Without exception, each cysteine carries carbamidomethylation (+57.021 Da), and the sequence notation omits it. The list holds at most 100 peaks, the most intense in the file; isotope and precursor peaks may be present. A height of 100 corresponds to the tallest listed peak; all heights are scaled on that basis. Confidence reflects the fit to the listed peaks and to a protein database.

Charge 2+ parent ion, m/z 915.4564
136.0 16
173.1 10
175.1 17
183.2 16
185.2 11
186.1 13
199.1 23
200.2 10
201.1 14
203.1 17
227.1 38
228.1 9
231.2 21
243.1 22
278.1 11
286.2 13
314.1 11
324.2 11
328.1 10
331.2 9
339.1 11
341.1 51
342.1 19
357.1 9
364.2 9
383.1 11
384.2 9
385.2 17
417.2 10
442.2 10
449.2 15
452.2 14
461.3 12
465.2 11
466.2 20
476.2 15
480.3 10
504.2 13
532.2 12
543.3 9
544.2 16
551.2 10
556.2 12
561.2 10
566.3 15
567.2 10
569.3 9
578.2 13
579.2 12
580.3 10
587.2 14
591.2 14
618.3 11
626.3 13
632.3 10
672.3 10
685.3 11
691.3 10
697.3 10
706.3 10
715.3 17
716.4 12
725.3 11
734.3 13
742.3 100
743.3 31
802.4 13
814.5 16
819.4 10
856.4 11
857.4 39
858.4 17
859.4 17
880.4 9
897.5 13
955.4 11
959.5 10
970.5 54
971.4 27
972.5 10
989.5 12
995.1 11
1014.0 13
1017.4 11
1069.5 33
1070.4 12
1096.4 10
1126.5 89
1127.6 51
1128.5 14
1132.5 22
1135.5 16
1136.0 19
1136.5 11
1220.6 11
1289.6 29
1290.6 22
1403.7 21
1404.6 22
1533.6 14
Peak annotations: y5 = 742.3 | y9 = 1126.5 | y7 = 970.5 | y9+i = 1127.6 | y6 = 857.4 | y8 = 1069.5 | y5+i = 743.3 | y10 = 1289.6 | y7+i = 971.4 | y10+i = 1290.6 | y11+i = 1404.6 | y11 = 1403.7 | y3 = 466.2 | y1 = 175.1 | y6+i = 858.4 | b2-H2O = 183.2 | imm. Y = 136.0 | b2 = 201.1 | y4 = 579.2 | y8+i = 1070.4 | y5-NH3 = 725.3 | b9-H2O = 955.4 | a2 = 173.1
Proposed peptide: LSPENYGVLDYLYQR
Match confidence: 99%
Mods: none | Molecular formula: C84H124N20O26 | Mass error: -0.7 ppm | Matched intensity: 40% | Cleavages seen: 11 of 14 | From protein: Uncharacterized protein (Tery_0869, Q117Q0) | Organism: Trichodesmium erythraeum | Neutral mass: 1828.898 Da | Order not shown by the fragments: L1-S2, P3-E4, Y13-Q14

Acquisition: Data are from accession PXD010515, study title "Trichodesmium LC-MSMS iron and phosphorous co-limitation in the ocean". Taxon: Trichodesmium erythraeum IMS101. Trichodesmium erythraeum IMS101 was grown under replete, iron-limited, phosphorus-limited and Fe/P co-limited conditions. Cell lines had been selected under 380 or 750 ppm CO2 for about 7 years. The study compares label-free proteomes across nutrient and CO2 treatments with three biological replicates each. Recorded for this sample: strain: IMS101. Proteins were cut into peptides with trypsin. Instrument: Orbitrap Fusion. Fragment masses are of low resolution, good to about 0.5 m/z.